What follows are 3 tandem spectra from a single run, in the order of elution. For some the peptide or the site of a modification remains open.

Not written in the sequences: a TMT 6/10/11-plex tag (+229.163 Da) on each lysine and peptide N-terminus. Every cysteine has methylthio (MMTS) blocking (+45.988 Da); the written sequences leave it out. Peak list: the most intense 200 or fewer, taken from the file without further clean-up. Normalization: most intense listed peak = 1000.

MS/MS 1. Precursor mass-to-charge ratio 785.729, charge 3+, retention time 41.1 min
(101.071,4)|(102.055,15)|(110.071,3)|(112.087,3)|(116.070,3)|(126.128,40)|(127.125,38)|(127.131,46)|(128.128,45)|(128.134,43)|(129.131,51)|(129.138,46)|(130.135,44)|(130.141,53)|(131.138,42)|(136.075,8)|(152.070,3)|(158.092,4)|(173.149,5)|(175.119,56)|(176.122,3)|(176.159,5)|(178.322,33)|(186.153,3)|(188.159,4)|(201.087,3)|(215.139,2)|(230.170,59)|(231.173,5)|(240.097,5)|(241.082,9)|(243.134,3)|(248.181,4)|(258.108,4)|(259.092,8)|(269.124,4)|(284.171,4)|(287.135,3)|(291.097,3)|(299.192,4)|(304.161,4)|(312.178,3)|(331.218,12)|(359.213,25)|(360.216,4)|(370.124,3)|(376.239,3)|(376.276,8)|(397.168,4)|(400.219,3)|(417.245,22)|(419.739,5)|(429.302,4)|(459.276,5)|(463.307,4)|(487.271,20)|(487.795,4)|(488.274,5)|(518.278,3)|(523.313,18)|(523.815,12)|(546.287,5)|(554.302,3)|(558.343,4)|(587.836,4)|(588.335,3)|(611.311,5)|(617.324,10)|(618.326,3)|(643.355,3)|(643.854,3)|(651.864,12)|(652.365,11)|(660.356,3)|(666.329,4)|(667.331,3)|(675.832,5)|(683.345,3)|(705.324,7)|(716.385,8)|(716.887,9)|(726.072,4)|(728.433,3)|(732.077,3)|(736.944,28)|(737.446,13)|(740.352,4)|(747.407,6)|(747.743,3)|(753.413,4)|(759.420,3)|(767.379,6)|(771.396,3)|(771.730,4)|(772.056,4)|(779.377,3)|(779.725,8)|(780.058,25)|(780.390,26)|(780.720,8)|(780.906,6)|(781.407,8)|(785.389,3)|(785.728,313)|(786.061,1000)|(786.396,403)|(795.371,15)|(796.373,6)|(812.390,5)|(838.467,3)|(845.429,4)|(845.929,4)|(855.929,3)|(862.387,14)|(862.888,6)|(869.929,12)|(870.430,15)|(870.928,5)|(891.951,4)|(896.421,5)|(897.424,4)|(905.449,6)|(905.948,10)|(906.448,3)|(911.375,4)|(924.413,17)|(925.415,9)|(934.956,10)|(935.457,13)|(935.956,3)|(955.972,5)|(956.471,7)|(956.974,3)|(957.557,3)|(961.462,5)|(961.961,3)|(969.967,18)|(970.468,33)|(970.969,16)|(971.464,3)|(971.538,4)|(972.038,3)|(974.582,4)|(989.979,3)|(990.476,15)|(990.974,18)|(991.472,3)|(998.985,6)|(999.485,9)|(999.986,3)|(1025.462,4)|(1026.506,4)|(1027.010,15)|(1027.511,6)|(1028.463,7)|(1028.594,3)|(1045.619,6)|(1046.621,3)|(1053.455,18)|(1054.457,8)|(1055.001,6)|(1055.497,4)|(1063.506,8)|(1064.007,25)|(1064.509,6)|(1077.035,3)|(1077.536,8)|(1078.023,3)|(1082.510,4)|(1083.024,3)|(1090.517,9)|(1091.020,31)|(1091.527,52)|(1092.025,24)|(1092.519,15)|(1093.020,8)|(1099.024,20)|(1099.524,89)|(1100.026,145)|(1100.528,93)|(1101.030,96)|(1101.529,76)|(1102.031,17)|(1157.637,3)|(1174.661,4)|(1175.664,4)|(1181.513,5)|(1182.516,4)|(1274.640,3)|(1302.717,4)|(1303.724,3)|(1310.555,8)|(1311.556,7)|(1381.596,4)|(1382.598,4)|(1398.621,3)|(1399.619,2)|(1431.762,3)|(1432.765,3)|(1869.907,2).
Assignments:
175.119  y(1) +R
304.161  y(2) +Q(+0.98)
417.245  y(3) +L
546.287  y(4) +E
617.324  y(5) +A
974.582  y(6) +K
487.795  y(6) 2+
934.956  y(13) 2+
998.985  y(14) 2+ +Q
666.329  y(14) 3+
359.213  b(1) +E
487.271  b(2) +Q
779.377  b(4) +YE
1381.596  b(9)
869.929  b(10) 2+ +K
905.449  b(11) 2+ +A
969.967  b(12) 2+ +E
1026.506  b(13) 2+ +L
158.092  y(1)-NH3
287.135  y(2)-NH3
400.219  y(3)-NH3
957.557  y(6)-NH3
989.979  y(14)-H2O 2+
990.476  y(14)-NH3 2+
961.462  b(12)-NH3 2+
1082.510  b(14)-NH3 2+
331.218  a(1)
459.276  a(2)
779.725  precursor-H2O 3+
780.058  precursor-NH3 3+
785.728  precursor 3+
558.343  KAE internal
101.071  imm(Q)
102.055  imm(E)
112.087  imm(R-NH3)
136.075  imm(Y)
230.170  tag ion
126.128  tag reporter
127.125  tag reporter
127.131  tag reporter
128.128  tag reporter
128.134  tag reporter
129.131  tag reporter
129.138  tag reporter
130.135  tag reporter
130.141  tag reporter
131.138  tag reporter
176.122  y(1) M+1
231.173  tag ion M+1
360.216  b(1) M+1
488.274  b(2) M+1
618.326  y(5) M+1
780.390  precursor-NH3 3+ M+1
780.720  precursor-NH3 3+ M+2
870.430  b(10) 2+ M+1
870.928  b(10) 2+ M+2
905.948  b(11) 2+ M+1
906.448  b(11) 2+ M+2
935.457  y(13) 2+ M+1
935.956  y(13) 2+ M+2
961.961  b(12)-NH3 2+ M+1
970.468  b(12) 2+ M+1
970.969  b(12) 2+ M+2
971.464  b(12) 2+ M+3
990.974  y(14)-NH3 2+ M+1
991.472  y(14)-NH3 2+ M+2
999.485  y(14) 2+ M+1
999.986  y(14) 2+ M+2
1382.598  b(9) M+1
Peptide matches:
1. EQYEEEQESKAELQ(+0.98)R, probability 99%
Formula: C94[13C]8H161N23[15N]2O38 | Precursor neutral mass: 2354.165 Da

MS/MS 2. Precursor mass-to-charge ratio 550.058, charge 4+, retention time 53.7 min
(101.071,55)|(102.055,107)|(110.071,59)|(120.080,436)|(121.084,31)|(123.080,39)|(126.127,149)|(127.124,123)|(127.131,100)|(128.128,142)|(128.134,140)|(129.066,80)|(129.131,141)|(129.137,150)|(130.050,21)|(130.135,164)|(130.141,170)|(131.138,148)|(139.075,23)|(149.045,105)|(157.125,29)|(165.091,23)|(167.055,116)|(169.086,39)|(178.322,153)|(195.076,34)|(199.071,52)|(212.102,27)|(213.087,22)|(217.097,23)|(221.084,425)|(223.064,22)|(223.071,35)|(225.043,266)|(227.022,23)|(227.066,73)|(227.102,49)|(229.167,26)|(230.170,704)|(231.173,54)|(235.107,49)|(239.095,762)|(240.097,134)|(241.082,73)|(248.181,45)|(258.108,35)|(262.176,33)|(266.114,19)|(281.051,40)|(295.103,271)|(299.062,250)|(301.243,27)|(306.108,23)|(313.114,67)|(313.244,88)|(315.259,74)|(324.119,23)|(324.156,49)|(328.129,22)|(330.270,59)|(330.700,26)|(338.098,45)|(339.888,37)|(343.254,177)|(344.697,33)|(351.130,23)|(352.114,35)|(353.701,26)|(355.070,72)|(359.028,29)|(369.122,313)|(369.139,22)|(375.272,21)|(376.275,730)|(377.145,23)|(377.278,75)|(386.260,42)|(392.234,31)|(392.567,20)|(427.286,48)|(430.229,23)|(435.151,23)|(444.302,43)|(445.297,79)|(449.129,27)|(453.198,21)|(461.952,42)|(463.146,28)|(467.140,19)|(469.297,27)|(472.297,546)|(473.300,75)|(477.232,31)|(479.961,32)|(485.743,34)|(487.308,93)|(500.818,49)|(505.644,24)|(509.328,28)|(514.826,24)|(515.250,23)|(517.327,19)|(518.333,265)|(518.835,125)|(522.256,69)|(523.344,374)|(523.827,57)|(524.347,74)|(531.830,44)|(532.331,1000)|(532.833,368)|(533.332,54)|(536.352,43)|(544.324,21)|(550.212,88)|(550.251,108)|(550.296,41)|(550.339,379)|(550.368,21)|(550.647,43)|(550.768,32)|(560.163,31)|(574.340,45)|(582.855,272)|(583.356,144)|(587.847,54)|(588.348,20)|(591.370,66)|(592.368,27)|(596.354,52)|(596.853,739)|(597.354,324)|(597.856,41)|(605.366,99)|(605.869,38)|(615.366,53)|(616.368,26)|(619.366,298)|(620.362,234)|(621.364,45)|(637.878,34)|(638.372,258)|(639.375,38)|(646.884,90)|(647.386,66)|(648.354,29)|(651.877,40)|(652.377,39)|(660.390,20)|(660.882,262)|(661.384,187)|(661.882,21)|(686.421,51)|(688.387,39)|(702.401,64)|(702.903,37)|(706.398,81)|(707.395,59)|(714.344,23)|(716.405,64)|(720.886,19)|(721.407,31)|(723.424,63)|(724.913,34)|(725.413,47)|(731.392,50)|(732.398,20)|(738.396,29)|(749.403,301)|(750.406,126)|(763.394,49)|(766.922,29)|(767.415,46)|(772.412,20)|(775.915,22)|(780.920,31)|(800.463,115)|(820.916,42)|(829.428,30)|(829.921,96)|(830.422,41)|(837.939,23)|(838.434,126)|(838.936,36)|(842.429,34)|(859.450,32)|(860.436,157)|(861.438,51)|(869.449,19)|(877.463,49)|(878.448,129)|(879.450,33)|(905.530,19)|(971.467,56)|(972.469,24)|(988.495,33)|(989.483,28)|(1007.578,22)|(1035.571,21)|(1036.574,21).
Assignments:
376.275  y(1) +K
523.344  y(2) +F
262.176  y(2) 2+
638.372  y(3) +D
749.403  y(4) +E(-18.01)
877.463  y(5) +Q
343.254  b(1) +I
472.297  b(2) +E
619.366  b(3) +F
706.398  b(4) +S
532.331  b(5) 2+ +K
596.853  b(6) 2+ +E
660.882  b(7) 2+ +Q
724.913  b(8) 2+ +Q
837.939  b(10) 2+ +E(-18.01)D
620.362  y(3)-H2O
731.392  y(4)-H2O
859.450  y(5)-H2O
860.436  y(5)-NH3
430.229  y(5)-H2O 2+
988.495  y(6)-NH3
780.920  y(9)-H2O 2+
688.387  b(4)-H2O
587.847  b(6)-H2O 2+
651.877  b(7)-H2O 2+
716.405  b(8)-NH3 2+
829.428  b(10)-NH3 2+
315.259  a(1)
444.302  a(2)
591.370  a(3)
199.071  E(-18.01)D-CO internal
212.102  QE(-18.01)-CO internal
217.097  FS-H2O internal
227.066  E(-18.01)D internal
235.107  FS internal
240.097  QE(-18.01) internal
258.108  EQ internal
427.286  SK-H2O internal
445.297  SK internal
469.297  KE-H2O internal
487.308  KE internal
574.340  SKE internal
592.368  FSK internal
597.354  KEQ-H2O internal
615.366  KEQ internal
702.401  SKEQ internal
721.407  EFSK internal
101.071  imm(Q)
102.055  imm(E)
120.080  imm(F)
230.170  tag ion
126.127  tag reporter
127.124  tag reporter
127.131  tag reporter
128.128  tag reporter
128.134  tag reporter
129.131  tag reporter
129.137  tag reporter
130.135  tag reporter
130.141  tag reporter
131.138  tag reporter
121.084  imm(F) M+1
231.173  tag ion M+1
377.278  y(1) M+1
473.300  b(2) M+1
524.347  y(2) M+1
532.833  b(5) 2+ M+1
533.332  b(5) 2+ M+2
588.348  b(6)-H2O 2+ M+1
616.368  KEQ internal M+1
621.364  y(3)-H2O M+1
639.375  y(3) M+1
652.377  b(7)-H2O 2+ M+1
661.384  b(7) 2+ M+1
661.882  b(7) 2+ M+2
725.413  b(8) 2+ M+1
732.398  y(4)-H2O M+1
750.406  y(4) M+1
861.438  y(5)-NH3 M+1
Peptide matches:
1. IEFSKEQQE(-18.01)DFK, probability 90%
Formula: C92[13C]12H160N19[15N]3O29 | Precursor neutral mass: 2196.203 Da

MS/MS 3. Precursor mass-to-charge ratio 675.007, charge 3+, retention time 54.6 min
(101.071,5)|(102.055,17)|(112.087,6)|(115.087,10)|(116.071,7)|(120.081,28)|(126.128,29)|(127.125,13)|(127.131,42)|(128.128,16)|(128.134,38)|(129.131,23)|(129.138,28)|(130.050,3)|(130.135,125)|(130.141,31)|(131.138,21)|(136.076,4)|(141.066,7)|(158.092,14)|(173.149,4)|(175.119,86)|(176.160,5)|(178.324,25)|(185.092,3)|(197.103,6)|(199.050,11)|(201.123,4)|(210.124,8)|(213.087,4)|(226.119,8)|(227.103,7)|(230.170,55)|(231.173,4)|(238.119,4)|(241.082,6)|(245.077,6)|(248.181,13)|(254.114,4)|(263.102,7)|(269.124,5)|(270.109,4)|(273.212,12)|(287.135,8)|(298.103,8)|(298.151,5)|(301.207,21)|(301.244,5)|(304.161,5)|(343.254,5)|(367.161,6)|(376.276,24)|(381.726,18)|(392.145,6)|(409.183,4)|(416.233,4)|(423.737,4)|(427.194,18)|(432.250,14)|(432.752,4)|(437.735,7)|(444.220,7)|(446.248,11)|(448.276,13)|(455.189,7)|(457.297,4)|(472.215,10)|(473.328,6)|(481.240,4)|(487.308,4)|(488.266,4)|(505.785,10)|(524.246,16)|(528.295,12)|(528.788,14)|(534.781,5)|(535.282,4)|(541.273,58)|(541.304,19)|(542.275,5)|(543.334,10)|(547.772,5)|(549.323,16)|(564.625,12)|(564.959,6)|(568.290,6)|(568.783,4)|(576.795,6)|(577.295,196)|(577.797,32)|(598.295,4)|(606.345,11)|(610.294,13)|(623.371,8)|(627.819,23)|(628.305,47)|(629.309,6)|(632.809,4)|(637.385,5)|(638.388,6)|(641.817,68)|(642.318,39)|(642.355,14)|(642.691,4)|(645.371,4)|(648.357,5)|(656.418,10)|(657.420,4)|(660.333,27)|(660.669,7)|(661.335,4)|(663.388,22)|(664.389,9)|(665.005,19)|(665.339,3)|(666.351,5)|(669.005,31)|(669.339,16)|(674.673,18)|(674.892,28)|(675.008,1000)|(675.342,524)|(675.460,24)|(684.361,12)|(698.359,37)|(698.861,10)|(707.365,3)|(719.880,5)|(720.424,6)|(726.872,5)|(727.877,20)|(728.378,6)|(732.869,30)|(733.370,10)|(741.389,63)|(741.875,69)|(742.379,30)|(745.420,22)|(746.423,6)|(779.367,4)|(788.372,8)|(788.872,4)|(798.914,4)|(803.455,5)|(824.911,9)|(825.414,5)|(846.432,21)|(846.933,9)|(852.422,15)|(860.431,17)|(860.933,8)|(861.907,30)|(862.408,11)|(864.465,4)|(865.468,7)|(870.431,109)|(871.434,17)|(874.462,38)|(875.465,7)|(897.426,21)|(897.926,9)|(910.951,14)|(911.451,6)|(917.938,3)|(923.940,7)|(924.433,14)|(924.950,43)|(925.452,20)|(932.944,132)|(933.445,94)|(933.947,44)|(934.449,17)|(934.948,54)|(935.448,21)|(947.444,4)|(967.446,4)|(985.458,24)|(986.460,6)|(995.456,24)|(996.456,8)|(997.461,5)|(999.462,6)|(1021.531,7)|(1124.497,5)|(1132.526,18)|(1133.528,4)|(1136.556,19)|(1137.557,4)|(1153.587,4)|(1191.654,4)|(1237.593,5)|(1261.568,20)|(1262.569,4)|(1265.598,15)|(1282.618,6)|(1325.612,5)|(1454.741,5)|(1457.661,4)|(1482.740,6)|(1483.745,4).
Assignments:
175.119  y(1) +R
444.220  y(4) +SAQ(-17.03)
541.273  y(5) +P
628.305  y(6) +S
741.389  y(7) +L
870.431  y(8) +E
985.458  y(9) +D
1132.526  y(10) +F
1261.568  y(11) +E
788.372  y(14) 2+ +TGR
861.907  y(15) 2+ +F
301.207  b(1) +A
448.276  b(2) +F
549.323  b(3) +T
606.345  b(4) +G
381.726  b(5) 2+ +R
446.248  b(6) 2+ +E
1153.587  b(8) +FD
577.295  b(8) 2+
1282.618  b(9) +E
641.817  b(9) 2+
698.359  b(10) 2+ +L
1482.740  b(11) +S
741.875  b(11) 2+
924.950  b(15) 2+
158.092  y(1)-NH3
269.124  y(2)-NH3
427.194  y(4)-NH3
524.246  y(5)-NH3
610.294  y(6)-H2O
852.422  y(8)-H2O
967.446  y(9)-H2O
1457.661  y(13)-NH3
779.367  y(14)-H2O 2+
745.420  b(5)-NH3
874.462  b(6)-NH3
437.735  b(6)-NH3 2+
1021.531  b(7)-NH3
1136.556  b(8)-NH3
568.290  b(8)-H2O 2+
568.783  b(8)-NH3 2+
1265.598  b(9)-NH3
632.809  b(9)-H2O 2+
732.869  b(11)-H2O 2+
824.911  b(13)-H2O 2+
860.431  b(14)-H2O 2+
273.212  a(1)
1454.741  a(11)
669.005  precursor-H2O 3+
675.008  precursor 3+
185.092  SP internal
201.123  LS internal
245.077  DE internal
263.102  FD internal
270.109  SAQ(-17.03) internal
367.161  PSAQ(-17.03) internal
392.145  EFD internal
102.055  imm(E)
112.087  imm(R-NH3)
120.081  imm(F)
230.170  tag ion
126.128  tag reporter
127.125  tag reporter
127.131  tag reporter
128.128  tag reporter
128.134  tag reporter
129.131  tag reporter
129.138  tag reporter
130.135  tag reporter
130.141  tag reporter
131.138  tag reporter
231.173  tag ion M+1
542.275  y(5) M+1
577.797  b(8) 2+ M+1
629.309  y(6) M+1
642.318  b(9) 2+ M+1
669.339  precursor-H2O 3+ M+1
675.342  precursor 3+ M+1
698.861  b(10) 2+ M+1
733.370  b(11)-H2O 2+ M+1
742.379  b(11) 2+ M+1
746.423  b(5)-NH3 M+1
788.872  y(14) 2+ M+1
825.414  b(13)-H2O 2+ M+1
860.933  b(14)-H2O 2+ M+1
862.408  y(15) 2+ M+1
871.434  y(8) M+1
875.465  b(6)-NH3 M+1
925.452  b(15) 2+ M+1
986.460  y(9) M+1
1133.528  y(10) M+1
1137.557  b(8)-NH3 M+1
1262.569  y(11) M+1
1483.745  b(11) M+1
Peptide matches:
1. AFTGREFDELSPSAQ(-17.03)R, probability 75%
Precursor neutral mass: 2021.999 Da

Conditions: Species of origin: Mus musculus. The sample: strain: C57BL/6J; material: quadriceps muscle; extract: TiO2 phosphopeptide enrichment (acetyl-lysine flow-through); sex: female; mixed groups: young, aged, aged + Corylin, pooled reference. Enzyme: trypsin. Spectra from Orbitrap Fusion Lumos.